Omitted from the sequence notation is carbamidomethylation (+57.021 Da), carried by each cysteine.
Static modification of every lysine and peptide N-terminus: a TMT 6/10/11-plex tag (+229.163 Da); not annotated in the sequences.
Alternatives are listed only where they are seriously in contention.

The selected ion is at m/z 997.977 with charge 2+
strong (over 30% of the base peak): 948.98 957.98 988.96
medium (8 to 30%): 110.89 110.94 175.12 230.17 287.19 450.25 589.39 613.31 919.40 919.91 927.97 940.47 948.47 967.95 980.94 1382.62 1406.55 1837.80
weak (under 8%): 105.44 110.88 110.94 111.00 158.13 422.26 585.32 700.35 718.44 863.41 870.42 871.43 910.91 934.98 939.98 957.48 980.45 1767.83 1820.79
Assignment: GYYSYY[Phospho]GNEGKR
Confidence: 0.95
Modified residues: phosphorylation on Y6
Cleavages seen: 8 of 11
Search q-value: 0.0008
Protein: non-specific protein-tyrosine kinase (CA_C3040, Q97ER8)
Position in protein: 209-220
Protein's organism: Clostridium acetobutylicum
Measured neutral mass: 1993.939 Da
Residues the ladder does not order: Y6-N8, G10-K11
Ions assigned: 948.98 prec-H3PO4++ | 988.96 prec-H2O++ | 230.17 tag ion | 589.39 y3 | 450.25 b2 | 175.12 y1 | 287.19 b1 | 613.31 b3 | 1382.62 y9 | 1406.55 b9 | 422.26 a2 | 910.91 b11++ | 863.41 b5 | 700.35 b4 | 585.32 a3 | 718.44 y4

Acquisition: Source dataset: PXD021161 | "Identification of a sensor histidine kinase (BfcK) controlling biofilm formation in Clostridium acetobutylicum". The sample was prepared from Clostridium acetobutylicum. Experimental condition: medium: P2 fermentation medium. The proteins had been digested by trypsin. Peptides were fragmented with HCD and the spectra were recorded on Q Exactive.